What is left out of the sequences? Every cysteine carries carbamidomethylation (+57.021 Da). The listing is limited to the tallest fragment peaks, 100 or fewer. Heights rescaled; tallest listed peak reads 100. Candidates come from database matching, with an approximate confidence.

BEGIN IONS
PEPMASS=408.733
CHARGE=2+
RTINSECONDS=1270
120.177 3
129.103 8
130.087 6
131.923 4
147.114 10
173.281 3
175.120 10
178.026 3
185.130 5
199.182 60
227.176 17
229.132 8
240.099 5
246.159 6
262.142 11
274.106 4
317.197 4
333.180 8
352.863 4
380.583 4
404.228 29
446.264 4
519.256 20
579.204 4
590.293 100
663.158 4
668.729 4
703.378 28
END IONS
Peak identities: 175.120: y1 +R | 246.159: y2 +A | 317.197: y3 +A | 404.228: y4 +S | 519.256: y5 +D | 590.293: y6 +A | 703.378: y7 +L | 227.176: b2 +LL | 229.132: y2-NH3 | 199.182: a2 | 185.130: int. LA | 274.106: int. ADS
What it could be:
1. LLADSAAR [99%]
Modifications: none
Molecular formula: C34H61N11O12
Explained intensity: 77%
Cleavages seen: 7 of 7
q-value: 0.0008
From protein: Spectrin alpha chain isoform X1 (LOC113494614, A0A7E5VKL6)
Residues: 2040-2047
Neutral mass: 815.451 Da
Order not fixed by the main ion series: none

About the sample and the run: The sample originates from Trichoplusia ni. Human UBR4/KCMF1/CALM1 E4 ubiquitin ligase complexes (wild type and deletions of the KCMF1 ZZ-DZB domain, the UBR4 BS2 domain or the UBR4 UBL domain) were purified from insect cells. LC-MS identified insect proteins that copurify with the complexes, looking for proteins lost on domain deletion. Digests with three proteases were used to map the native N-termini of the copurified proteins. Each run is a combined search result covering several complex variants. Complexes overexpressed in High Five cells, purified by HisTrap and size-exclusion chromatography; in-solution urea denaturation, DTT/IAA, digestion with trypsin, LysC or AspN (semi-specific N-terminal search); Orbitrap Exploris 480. Recorded for this sample: strain: High Five cells; material: purified recombinant human UBR4/KCMF1/CALM1 complex with copurified insect proteins; extract: HisTrap affinity and size-exclusion purification. For digestion, trypsin was used. The fragmentation method was HCD, and the measurements were made on Orbitrap Exploris 480.